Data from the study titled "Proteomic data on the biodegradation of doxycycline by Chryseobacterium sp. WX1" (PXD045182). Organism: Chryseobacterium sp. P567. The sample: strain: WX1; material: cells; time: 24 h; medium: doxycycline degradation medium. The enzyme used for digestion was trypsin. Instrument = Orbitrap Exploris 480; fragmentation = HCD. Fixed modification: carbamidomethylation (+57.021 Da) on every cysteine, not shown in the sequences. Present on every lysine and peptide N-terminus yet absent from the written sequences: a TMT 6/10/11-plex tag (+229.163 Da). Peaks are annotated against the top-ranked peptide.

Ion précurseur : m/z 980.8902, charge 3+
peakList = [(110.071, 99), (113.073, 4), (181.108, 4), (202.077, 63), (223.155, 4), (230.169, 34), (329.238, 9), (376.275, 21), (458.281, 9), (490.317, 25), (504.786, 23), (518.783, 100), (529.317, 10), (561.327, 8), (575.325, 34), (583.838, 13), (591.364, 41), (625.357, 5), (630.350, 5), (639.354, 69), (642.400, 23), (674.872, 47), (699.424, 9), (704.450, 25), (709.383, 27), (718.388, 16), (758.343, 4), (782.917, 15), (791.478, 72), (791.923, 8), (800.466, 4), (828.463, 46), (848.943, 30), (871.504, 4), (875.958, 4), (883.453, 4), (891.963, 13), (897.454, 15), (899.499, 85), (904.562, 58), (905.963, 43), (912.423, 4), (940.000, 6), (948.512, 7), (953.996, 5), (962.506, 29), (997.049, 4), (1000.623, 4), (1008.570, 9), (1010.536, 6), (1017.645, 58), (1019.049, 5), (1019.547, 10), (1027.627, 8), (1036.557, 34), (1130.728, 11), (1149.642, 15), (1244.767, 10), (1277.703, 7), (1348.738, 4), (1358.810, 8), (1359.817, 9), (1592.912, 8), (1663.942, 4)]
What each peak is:
376.275	y1 +K
490.317	y2 +N
591.364	y3 +T
704.450	y4 +L
791.478	y5 +S
904.562	y6 +I
1017.645	y7 +I
1130.728	y8 +I
1244.767	y9 +N
1358.810	y10 +N
1592.912	y12 +SF
1663.942	y13 +A
329.238	b1 +V
458.281	b2 +E
529.317	b3 +A
642.400	b4 +I
699.424	b5 +G
828.463	b6 +E
899.499	b7 +A
1036.557	b8 +H
518.783	b8++
1149.642	b9 +I
575.325	b9++
1277.703	b10 +Q
639.354	b10++
1348.738	b11 +A
674.872	b11++
718.388	b12++ +S
791.923	b13++ +F
848.943	b14++ +N
905.963	b15++ +N
962.506	b16++ +I
1019.049	b17++ +I
1000.623	y7-NH3
630.350	b10-H2O++
709.383	b12-H2O++
782.917	b13-H2O++
897.454	b15-NH3++
953.996	b16-NH3++
1010.536	b17-NH3++
800.466	a6
871.504	a7
1008.570	a8
110.071	imm H
230.169	whole tag
1019.547	b17++ 13C
1359.817	y10 13C
Candidates, best first:
1) VEAIGEAHIQASFNNIIISLTNK, 0.99
Molecular formula: C126[13C]8H220N32[15N]2O39 | Error: +0.1 ppm | Measured neutral mass: 2939.649 Da | Order taken from the database: none